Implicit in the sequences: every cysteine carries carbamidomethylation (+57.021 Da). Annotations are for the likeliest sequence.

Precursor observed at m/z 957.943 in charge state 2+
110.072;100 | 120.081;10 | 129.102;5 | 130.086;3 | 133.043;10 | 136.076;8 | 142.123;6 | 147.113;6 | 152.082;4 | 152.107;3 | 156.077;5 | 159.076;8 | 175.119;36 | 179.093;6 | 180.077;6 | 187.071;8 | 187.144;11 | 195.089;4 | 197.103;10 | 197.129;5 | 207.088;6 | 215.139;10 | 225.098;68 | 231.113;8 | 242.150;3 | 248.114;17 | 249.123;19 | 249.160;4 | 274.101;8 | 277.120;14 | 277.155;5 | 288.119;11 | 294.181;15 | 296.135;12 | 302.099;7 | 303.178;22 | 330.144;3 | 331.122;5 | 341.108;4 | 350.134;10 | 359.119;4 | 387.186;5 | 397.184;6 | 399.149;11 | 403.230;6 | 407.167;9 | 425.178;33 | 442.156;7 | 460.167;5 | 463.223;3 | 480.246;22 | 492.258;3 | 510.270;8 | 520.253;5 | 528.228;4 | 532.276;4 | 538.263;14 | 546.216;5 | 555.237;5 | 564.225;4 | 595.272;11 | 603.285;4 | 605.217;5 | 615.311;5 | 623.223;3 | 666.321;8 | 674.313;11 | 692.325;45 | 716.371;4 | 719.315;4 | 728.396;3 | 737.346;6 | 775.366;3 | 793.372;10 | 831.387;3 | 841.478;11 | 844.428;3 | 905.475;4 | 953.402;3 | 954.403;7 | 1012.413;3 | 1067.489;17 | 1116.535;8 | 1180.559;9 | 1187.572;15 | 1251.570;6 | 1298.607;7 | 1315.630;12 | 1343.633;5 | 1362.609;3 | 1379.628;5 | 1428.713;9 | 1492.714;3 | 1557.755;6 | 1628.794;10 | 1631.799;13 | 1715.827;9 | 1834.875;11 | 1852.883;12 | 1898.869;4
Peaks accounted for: y6 = 692.325; y4 = 480.246; y2 = 294.181; a2 = 187.144; y6-H2O = 674.313; y5 = 595.272; immonium F = 120.081; b2 = 215.139; immonium C(cam) = 133.043; y7 = 793.372; immonium Y = 136.076; y1 = 147.113; y1-H2O = 129.102; y2-NH3 = 277.155; b2-H2O = 197.129; b6-H2O = 555.237; b4 = 387.186; y8 = 953.402; y7-H2O = 775.366; y4-NH3 = 463.223; b8-H2O = 831.387; y1-NH3 = 130.086
Best candidate: LTGDGEYILCTPN(deam)GEFK
Chance of being right: 0.99
Chemical formula: C84H127N19O30S; Calculated mass: 1913.8717 Da; Share of listed intensity explained: 21%; Neutral mass: 1913.871 Da; Stretches of unproven order: L1-T2, G3-D4, G5-L9, G14-E15

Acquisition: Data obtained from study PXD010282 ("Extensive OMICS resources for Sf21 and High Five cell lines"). The study's record names Spodoptera frugiperda and Trichoplusia ni. The sample: strain: Sf21; material: cells; extract: tryptic peptides, high pH reversed-phase prefractionated; method: MaxQuant Andromeda peak list, HCD FTMS. Proteolytic enzyme: trypsin. Where isotope peaks gave a fragment's charge, it was converted to its singly charged m/z.